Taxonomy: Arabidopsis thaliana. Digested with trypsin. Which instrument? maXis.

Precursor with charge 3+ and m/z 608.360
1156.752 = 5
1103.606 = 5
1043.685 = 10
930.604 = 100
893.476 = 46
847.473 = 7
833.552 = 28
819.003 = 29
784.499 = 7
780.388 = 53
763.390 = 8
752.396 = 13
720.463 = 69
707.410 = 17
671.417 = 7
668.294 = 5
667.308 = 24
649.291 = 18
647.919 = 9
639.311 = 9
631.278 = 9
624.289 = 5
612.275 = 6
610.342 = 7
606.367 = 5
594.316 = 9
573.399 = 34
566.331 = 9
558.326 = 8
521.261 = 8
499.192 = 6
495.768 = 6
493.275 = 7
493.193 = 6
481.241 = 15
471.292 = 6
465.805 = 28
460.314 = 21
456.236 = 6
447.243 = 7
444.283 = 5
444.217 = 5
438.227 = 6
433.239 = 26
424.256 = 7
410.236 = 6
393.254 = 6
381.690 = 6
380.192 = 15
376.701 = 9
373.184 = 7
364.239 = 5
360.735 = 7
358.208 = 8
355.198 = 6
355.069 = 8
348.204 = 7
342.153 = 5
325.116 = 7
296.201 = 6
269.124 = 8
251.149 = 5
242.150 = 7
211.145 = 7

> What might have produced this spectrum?
DATIEHLLPIFLSLLK (confidence 99%)

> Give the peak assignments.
{"211.145": "int. LP", "251.149": "int. HL", "360.735": "y6^2+", "380.192": "int. IEH", "381.690": "b7-H2O^2+", "438.227": "b8-H2O^2+", "447.243": "b8^2+", "460.314": "y4", "465.805": "y8^2+", "481.241": "int. TIEH", "493.275": "int. IEHL", "495.768": "b9^2+", "558.326": "int. PIFLS", "573.399": "y5", "639.311": "a6", "649.291": "b6-H2O", "667.308": "b6", "671.417": "int. PIFLSL", "720.463": "y6", "752.396": "a7", "780.388": "b7", "819.003": "y14^2+", "833.552": "y7", "893.476": "b8", "930.604": "y8", "1043.685": "y9", "1103.606": "b10", "1156.752": "y10"}

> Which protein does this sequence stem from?
Serine/threonine-protein phosphatase 2A 65 kDa regulatory subunit A beta isoform (PP2AA2, Q38950), residues 353 to 368; it is shared, with other genes numbering 5.